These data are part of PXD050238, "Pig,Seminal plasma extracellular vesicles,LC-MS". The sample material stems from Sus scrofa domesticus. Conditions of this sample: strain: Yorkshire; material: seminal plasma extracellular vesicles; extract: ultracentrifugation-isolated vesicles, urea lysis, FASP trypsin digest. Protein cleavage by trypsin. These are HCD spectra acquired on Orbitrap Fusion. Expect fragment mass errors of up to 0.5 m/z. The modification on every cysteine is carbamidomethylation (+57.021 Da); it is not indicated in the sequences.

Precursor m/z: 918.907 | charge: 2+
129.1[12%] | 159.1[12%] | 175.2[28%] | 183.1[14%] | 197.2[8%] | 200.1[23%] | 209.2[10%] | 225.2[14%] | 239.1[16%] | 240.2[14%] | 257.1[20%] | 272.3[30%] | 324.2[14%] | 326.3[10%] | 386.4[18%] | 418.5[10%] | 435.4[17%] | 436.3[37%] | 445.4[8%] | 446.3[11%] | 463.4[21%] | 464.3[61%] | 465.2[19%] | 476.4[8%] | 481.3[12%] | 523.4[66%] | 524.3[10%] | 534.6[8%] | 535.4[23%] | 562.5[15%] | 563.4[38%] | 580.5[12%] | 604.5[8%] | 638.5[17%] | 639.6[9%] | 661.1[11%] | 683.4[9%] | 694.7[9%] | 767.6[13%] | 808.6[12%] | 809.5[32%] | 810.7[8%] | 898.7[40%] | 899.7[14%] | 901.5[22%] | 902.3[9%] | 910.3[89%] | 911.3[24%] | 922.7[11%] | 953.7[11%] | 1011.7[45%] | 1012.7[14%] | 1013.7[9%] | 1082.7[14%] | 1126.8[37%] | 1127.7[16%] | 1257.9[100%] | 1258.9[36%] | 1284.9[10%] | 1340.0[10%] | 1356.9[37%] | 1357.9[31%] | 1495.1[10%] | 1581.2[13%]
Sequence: QQSHVMDIMEDSFNR [0.99]
Intensity explained: 71%
Bond coverage: 11 of 14
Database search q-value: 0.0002
Neutral mass: 1835.799 Da
Peak labels: y1 = 175.2, b2 = 257.1, y2-NH3 = 272.3, b3-H2O = 326.3, y3-H2O = 418.5, y3 = 436.3, b4-H2O = 463.4, b4-NH3 = 464.3, b4-NH3 iso1 = 465.2, b4 = 481.3, y4 = 523.4, y4 iso1 = 524.3, b5-H2O = 562.5, b5-NH3 = 563.4, b5 = 580.5, y5 = 638.5, y5 iso1 = 639.6, b6-NH3 = 694.7, y6 = 767.6, b7-H2O = 808.6, b7-NH3 = 809.5, b7-NH3 iso1 = 810.7, y7 = 898.7, y7 iso1 = 899.7, parent-H2O 2+ = 910.3, b8-NH3 = 922.7, y8 = 1011.7, y8 iso1 = 1012.7, y9 = 1126.8, y9 iso1 = 1127.7, y10 = 1257.9, y10 iso1 = 1258.9, y11 = 1356.9, y11 iso1 = 1357.9